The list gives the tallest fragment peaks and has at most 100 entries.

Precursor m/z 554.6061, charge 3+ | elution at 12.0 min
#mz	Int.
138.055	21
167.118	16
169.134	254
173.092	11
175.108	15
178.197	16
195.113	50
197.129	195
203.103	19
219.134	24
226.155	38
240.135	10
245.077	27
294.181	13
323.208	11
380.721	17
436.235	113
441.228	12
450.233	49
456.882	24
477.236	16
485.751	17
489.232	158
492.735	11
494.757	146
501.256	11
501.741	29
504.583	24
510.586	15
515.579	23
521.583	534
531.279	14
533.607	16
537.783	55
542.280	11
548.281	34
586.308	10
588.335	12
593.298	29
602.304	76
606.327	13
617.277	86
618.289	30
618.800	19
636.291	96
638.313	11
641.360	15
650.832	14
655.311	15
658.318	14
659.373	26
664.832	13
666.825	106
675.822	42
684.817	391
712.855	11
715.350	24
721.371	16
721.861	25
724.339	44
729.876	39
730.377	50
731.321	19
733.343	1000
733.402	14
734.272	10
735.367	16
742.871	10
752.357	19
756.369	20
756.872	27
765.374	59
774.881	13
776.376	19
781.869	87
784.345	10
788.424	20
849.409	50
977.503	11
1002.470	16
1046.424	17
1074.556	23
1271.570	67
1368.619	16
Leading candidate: VPPPPKGEENPKEED [99%]
PTMs: none | Theoretical neutral mass: 1660.7944 Da | Share of listed intensity explained: 67% | Bond coverage: 7 of 14 | From protein: Tripeptidyl-peptidase 2 (LOC112278876, A0A2K1L404) | Measured neutral mass: 1660.796 Da | Residues the ladder does not order: P5-K6, G7-E9, P11-D15
Assigned peaks:
617.277  y5
731.321  y6 +N
1046.424  y9 +GEE
1271.570  y11 +PK
636.291  y11++
1368.619  y12 +P
684.817  y12++
456.882  y12+++
733.343  y13++ +P
489.232  y13+++
781.869  y14++ +P
521.583  y14+++
197.129  b2 +VP
294.181  b3 +P
245.077  y2-H2O
724.339  y13-H2O++
756.369  b14-NH3++
169.134  a2
167.118  internal-PP-CO
195.113  internal-PP
226.155  internal-PK
323.208  internal-PPK
606.327  internal-PPPKGE
638.313  internal-PPKGEE
756.872  b14-NH3++ isotope

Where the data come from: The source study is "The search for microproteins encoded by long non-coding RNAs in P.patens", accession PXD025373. Biological source: Physcomitrium patens. Sample details: material: gametophore; extract: endogenous peptides. Measurement was carried out with no protease digestion. Run on Q Exactive HF, fragmented with HCD.